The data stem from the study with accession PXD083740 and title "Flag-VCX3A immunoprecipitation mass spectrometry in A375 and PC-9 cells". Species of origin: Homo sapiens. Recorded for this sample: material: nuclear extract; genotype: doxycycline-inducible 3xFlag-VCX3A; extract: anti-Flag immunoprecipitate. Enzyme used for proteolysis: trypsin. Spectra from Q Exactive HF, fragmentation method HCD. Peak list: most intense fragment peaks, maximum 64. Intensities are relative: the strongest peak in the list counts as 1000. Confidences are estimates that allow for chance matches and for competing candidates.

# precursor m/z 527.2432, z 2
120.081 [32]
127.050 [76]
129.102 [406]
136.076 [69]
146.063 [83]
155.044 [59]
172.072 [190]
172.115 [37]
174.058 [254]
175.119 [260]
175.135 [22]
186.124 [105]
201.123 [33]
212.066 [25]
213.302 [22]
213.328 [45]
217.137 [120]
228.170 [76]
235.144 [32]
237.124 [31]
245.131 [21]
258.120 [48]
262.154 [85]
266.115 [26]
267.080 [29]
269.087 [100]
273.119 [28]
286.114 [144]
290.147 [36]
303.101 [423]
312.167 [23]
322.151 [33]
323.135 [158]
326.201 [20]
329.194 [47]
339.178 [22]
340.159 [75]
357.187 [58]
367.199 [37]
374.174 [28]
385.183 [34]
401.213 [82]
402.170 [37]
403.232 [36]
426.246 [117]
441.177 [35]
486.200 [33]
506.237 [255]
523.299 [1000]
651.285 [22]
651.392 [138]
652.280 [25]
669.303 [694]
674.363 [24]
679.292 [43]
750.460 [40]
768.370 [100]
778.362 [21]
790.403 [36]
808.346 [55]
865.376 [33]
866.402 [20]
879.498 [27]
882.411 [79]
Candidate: GNNVYCLDR (99%)
Calculated monoisotopic mass: 1052.4709 Da | Precursor error: +0.9 ppm | Matched intensity: 35% | Source protein: Coatomer subunit alpha (COPA, P53621) | Residues: 575-583
Ion assignments: immonium Y = 136.076, b2-NH3 = 155.044, b2 = 172.072, y1 = 175.119, a3 = 258.120, b3-NH3 = 269.087, y2-NH3 = 273.119, b3 = 286.114, y2 = 290.147, a4 = 357.187, b4 = 385.183, y3 = 403.232, y4 = 506.237, y5-H2O = 651.285, y5-NH3 = 652.280, y5 = 669.303, y6 = 768.370, y7 = 882.411